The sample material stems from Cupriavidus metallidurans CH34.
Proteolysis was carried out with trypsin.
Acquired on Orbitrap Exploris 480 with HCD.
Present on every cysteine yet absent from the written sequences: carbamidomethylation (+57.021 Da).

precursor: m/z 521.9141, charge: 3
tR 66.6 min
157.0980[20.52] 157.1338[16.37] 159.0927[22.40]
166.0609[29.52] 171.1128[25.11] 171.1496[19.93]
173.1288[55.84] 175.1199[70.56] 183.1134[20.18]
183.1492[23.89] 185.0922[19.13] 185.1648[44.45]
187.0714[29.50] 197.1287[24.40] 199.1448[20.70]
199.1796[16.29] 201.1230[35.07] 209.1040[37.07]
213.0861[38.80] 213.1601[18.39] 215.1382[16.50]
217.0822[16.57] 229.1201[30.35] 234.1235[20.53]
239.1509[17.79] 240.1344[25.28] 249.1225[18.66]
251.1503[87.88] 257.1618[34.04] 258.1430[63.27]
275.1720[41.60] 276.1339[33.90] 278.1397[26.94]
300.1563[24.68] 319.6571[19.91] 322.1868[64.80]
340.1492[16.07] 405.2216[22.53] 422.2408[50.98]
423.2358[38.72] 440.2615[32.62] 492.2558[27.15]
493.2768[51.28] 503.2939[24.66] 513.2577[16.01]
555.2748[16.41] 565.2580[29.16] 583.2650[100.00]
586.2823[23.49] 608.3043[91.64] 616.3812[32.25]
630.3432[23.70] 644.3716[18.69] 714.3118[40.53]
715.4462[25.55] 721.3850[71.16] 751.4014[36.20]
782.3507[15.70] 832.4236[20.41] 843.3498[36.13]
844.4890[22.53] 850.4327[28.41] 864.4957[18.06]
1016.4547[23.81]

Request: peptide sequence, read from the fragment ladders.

Since the precursor at m/z 521.9141 has charge 3+, its neutral mass is 1562.720 Da.

y-ion series, C-terminus onward, starting at 19.018 (water plus a proton):
y2 275.1720: +256.1542 = perhaps K + Q (order unknown)
y3 422.2408: +147.0688 = F
y4 493.2768: +71.0360 = A
y5 608.3043: +115.0275 = D
y6 721.3850: +113.0807 = L/I
y7 850.4327: +129.0477 = E
The whole peptide (MH+) lies 713.30 above the last y ion, matching a gap (residues unknown)

b-ion series, N-terminus onward, starting at 1.007 (a proton):
b2 251.1503: +250.1430 = perhaps H + L/I (order unknown)
b3 322.1868: +71.0365 = A
b4 423.2358: +101.0490 = T
b5 583.2650: +160.0292 = C(+57.02)
b6 714.3118: +131.0468 = M
b7 843.3498: +129.0380 = E

These steps get as far as [gap 250.1430]ATCMELDAF[gap 256.1542], leaving the gaps open. Any L could be I.

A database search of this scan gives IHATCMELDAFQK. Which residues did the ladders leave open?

The gap of 250.1430 is IH, calculated 250.143.
The gap of 256.1542 is QK, calculated 256.154.
Calculated mass 1562.722 Da; observed 1562.720 Da.

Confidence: high
Fragment assignments: internal-DA 187.0714 | internal-LD-CO 201.1230 | internal-HA 209.1040 | internal-LD 229.1201 | b2 251.1503 | y2-H2O 257.1618 | y2-NH3 258.1430 | y2 275.1720 | internal-FQ 276.1339 | internal-LDA 300.1563 | b3 322.1868 | b4-H2O 405.2216 | y3 422.2408 | b4 423.2358 | y4 493.2768 | a5 555.2748 | b5-H2O 565.2580 | b5 583.2650 | y5 608.3043 | b6 714.3118 | y6 721.3850 | y7-H2O 832.4236 | b7 843.3498 | y7 850.4327